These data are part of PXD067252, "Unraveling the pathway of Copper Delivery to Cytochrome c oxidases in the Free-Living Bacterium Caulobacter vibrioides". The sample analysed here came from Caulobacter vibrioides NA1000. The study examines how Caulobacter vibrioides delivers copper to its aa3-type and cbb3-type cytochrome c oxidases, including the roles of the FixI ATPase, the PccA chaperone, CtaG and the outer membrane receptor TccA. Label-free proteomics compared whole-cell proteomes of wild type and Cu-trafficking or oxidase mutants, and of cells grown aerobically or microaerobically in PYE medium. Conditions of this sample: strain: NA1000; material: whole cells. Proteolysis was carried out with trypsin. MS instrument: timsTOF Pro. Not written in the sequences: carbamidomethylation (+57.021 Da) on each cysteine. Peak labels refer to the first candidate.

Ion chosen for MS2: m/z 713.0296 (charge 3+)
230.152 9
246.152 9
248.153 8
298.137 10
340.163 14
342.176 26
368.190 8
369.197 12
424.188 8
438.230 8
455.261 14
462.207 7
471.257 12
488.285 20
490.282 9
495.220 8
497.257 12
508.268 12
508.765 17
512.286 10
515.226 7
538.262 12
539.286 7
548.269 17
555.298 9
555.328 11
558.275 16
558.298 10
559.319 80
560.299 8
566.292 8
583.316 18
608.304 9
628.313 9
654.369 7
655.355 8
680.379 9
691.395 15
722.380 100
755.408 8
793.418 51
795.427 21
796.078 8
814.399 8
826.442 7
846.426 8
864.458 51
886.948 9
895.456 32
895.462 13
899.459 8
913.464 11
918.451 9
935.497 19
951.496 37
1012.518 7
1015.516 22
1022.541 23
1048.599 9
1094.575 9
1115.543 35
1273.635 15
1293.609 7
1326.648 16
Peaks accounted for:
ion	m/z
y2	246.152
y4	488.285
y5	559.319
y6	722.380
y7	793.418
y8	864.458
y9	951.496
y10	1022.541
b4	342.176
b5	455.261
b6	512.286
b7	583.316
b8	654.369
b9	755.408
b10	826.442
b11	913.464
b13	1115.543
b15	1273.635
y4-NH3	471.257
y13-H2O	1293.609
b5-NH3	438.230
b7-NH3	566.292
b11-H2O	895.462
b16-H2O	1326.648
a7	555.328
Candidate: VGGQLGAATASMAASAAYALEAR
Reliability: 99%
Modified residues: none
Precursor mass error: +1.7 ppm
Observed mass: 2136.067 Da